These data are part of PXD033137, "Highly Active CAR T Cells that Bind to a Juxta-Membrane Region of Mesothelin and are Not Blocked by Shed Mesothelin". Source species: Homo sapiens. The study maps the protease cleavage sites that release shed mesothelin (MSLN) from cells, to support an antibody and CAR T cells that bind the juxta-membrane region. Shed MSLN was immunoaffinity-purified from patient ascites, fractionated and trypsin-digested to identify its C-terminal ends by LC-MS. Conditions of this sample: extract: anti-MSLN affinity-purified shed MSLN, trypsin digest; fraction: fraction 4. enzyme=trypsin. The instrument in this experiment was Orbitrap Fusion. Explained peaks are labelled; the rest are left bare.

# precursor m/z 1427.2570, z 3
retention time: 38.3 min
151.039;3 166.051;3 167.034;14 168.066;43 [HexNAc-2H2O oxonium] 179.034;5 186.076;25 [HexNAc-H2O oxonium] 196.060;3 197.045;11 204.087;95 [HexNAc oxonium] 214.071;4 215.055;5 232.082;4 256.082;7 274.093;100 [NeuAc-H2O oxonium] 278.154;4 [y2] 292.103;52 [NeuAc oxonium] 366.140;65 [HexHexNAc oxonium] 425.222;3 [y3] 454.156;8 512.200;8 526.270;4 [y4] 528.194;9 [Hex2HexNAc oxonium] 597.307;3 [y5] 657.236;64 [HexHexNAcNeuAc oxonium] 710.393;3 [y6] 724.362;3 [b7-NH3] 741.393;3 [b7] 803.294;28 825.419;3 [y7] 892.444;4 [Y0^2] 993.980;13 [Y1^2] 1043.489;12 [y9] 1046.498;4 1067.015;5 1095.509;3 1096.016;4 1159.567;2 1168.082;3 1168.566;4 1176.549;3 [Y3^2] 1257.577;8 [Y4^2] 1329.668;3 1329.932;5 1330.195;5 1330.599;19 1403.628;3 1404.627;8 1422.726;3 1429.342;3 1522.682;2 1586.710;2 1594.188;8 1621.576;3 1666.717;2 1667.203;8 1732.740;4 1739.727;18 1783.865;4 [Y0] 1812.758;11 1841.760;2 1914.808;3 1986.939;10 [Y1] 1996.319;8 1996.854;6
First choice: ALSQQNVSMDLATFMK plus an N-glycan near 2496 Da; its composition is open
Match probability: 90%
Measured neutral mass: 4278.749 Da